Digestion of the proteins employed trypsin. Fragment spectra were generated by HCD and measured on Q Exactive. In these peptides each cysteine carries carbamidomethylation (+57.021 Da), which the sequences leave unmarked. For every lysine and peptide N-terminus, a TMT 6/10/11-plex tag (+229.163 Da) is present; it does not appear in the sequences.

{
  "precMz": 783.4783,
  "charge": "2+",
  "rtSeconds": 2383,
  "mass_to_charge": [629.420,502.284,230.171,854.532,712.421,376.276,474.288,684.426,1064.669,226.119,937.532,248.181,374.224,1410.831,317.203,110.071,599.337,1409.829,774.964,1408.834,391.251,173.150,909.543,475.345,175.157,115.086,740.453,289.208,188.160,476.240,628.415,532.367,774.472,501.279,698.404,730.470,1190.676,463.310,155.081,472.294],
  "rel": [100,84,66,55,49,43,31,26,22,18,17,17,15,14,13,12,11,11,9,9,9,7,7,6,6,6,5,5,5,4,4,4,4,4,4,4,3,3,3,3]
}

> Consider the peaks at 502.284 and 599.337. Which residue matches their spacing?
Peak-to-peak difference 97.053; matches proline (P), residue mass 97.053.

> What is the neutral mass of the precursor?
From (m/z − 1.00728) × 2 we get 1564.942 Da.

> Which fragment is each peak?
376.276 [y1 +K] | 475.345 [y2 +V] | 532.367 [y3 +G] | 629.420 [y4 +P] | 854.532 [y6 +PQ] | 1064.669 [y8 +PL] | 317.203 [b1 +S] | 374.224 [b2 +G] | 502.284 [b3 +Q] | 599.337 [b4 +P] | 712.421 [b5 +L] | 937.532 [b7 +PQ] | 1190.676 [b10 +PGV] | 740.453 [y5-NH3] | 289.208 [a1] | 474.288 [a3] | 684.426 [a5] | 909.543 [a7] | 774.472 [prec-H2O++] | 774.964 [prec-NH3++] | 155.081 [PG internal] | 226.119 [QP internal] | 230.171 [whole tag]

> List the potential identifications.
{"SGQPLPQPGVK": "99%"}

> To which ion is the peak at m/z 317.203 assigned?
Peak m/z 317.203 -> b1: the first residue (S), charge 1+.

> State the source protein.
Ig-like domain-containing protein (A0A669EWB5), residues 304 to 314; number of other genes with the same peptide: 3.